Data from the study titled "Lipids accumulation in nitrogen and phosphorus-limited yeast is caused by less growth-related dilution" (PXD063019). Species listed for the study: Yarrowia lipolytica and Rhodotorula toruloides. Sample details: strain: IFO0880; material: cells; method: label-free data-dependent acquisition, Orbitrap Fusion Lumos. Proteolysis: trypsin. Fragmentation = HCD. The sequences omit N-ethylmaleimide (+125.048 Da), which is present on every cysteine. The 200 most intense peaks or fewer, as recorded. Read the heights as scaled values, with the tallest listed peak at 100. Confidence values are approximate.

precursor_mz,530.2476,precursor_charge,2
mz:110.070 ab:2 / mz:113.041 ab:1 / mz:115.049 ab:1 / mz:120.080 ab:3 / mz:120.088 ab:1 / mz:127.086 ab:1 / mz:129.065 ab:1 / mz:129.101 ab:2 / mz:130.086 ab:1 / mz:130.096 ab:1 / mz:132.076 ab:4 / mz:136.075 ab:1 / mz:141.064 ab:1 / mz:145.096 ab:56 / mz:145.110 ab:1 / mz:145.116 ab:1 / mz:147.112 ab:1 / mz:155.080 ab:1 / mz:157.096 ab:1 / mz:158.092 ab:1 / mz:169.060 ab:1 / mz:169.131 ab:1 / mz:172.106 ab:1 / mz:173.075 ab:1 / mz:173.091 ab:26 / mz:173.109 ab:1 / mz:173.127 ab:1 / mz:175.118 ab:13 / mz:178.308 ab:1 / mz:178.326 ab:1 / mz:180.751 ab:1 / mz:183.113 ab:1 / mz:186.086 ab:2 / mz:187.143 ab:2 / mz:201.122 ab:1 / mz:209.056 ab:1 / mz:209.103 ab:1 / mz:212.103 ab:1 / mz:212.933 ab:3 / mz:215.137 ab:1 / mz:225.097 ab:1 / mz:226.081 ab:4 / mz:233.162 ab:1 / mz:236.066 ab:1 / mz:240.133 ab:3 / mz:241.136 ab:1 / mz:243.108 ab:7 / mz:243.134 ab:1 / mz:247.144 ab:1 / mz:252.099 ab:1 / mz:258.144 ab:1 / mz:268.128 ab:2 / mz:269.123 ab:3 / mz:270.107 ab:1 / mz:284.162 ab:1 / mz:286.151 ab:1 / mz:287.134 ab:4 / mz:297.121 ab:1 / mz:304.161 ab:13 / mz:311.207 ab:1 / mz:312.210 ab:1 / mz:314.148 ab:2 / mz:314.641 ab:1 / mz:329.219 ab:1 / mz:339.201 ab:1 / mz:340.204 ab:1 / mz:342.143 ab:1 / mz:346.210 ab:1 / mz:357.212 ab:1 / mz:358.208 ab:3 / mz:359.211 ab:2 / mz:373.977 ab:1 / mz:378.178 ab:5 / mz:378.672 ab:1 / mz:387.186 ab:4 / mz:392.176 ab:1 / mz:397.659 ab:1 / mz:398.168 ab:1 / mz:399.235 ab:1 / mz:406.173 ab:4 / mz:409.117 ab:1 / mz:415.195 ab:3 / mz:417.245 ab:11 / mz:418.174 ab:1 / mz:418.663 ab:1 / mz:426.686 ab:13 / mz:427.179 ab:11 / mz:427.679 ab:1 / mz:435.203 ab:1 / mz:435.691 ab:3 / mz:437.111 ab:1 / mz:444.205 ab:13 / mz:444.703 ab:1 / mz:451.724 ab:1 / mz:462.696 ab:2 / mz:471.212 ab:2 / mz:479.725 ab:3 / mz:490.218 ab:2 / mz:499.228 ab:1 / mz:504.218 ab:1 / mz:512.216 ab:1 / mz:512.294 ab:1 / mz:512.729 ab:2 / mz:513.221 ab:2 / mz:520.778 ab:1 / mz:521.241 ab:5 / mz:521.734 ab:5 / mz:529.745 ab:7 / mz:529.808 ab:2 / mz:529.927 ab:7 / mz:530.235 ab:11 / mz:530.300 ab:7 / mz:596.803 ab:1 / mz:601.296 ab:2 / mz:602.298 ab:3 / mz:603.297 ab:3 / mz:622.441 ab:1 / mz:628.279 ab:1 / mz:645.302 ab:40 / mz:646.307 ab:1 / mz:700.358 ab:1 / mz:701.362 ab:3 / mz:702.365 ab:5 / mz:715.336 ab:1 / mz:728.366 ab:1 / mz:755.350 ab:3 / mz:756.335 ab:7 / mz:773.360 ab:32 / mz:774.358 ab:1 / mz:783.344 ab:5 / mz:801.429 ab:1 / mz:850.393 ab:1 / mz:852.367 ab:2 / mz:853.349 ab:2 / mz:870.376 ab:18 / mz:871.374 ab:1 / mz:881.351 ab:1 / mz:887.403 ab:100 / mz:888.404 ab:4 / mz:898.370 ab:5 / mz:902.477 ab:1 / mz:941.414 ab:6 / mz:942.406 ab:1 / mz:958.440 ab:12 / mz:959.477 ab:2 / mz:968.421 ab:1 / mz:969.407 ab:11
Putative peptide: TANQCLER
Probability correct: 99%
Could also be: n/a
Elemental formula: C42H70N14O16S
Precursor mass error: -0.8 ppm
Bonds covered: 7 of 7
Neutral mass: 1058.481 Da
Order taken from the database: none
Peak annotations: 145.096 -> a2, 155.080 -> b2-H2O, 158.092 -> y1-NH3, 173.091 -> b2, 175.118 -> y1, 186.086 -> internal AN, 215.137 -> internal LE-CO, 243.108 -> internal NQ, 243.134 -> internal LE, 269.123 -> b3-H2O, 270.107 -> b3-NH3, 286.151 -> y2-H2O, 287.134 -> b3, 304.161 -> y2, 314.148 -> y4-H2O++, 314.641 -> y4-NH3++, 378.178 -> y5-H2O++, 378.672 -> y5-NH3++, 387.186 -> y5++, 398.168 -> b4-NH3, 399.235 -> y3-H2O, 415.195 -> b4, 417.245 -> y3, 435.203 -> y6-H2O++, 435.691 -> y6-NH3++, 444.205 -> y6++, 444.703 -> y6++ 13C, 471.212 -> y7-NH3++, 479.725 -> y7++, 521.241 -> precursor-H2O++, 521.734 -> precursor-NH3++, 628.279 -> y4-NH3, 645.302 -> y4, 646.307 -> y4 13C, 755.350 -> y5-H2O, 756.335 -> b6, 773.360 -> y5, 774.358 -> y5 13C, 870.376 -> y6-NH3, 871.374 -> y6-NH3 13C, 887.403 -> y6, 888.404 -> y6 13C, 941.414 -> y7-NH3, 958.440 -> y7